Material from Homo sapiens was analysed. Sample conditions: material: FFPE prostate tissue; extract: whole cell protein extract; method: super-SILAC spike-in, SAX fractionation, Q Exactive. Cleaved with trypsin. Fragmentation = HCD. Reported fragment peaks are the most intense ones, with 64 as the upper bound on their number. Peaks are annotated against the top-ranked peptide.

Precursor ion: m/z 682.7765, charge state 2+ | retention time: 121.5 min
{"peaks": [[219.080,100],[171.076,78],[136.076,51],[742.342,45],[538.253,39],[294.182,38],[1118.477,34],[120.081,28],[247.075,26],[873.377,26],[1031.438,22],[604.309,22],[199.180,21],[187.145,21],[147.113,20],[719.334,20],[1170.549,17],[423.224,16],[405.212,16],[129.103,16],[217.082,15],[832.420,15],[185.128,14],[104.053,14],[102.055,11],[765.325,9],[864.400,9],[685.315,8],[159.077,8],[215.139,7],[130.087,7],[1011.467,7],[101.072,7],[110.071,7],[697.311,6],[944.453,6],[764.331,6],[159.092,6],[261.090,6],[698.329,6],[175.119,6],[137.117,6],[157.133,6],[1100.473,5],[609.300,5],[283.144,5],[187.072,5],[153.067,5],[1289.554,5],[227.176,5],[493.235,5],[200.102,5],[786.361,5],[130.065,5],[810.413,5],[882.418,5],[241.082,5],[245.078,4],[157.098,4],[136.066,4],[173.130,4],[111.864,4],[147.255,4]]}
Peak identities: 147.11 -> y1+ +K, 294.18 -> y2+ +F, 423.22 -> y3+ +E, 538.25 -> y4+ +N(+0.98), 685.32 -> y5+ +F, 742.34 -> y6+ +G, 873.38 -> y7+ +M, 1031.44 -> y9+ +GT, 1118.48 -> y10+ +S, 247.08 -> b2+ +DM, 129.10 -> y1-H2O+, 130.09 -> y1-NH3+, 405.21 -> y3-H2O+, 1100.47 -> y10-H2O+, 219.08 -> a2+, 159.08 -> int. GT, 217.08 -> int. N(+0.98)E-CO, 245.08 -> int. N(+0.98)E, 102.06 -> E immonium, 104.05 -> M immonium, 120.08 -> F immonium
Leading candidate: DMSGTMGFN(+0.98)EFK
Estimated probability: 0.99
Alternative assignments: nothing close
Elemental formula: C58H85N13O21S2; Monoisotopic mass: 1363.5424 Da; Share of listed intensity explained: 53%; Backbone bonds with an ion: 9 of 11; Protein: Sorcin (SRI, P30626); Residues: 85-96; Order not shown by the fragments: D1-M2, G4-T5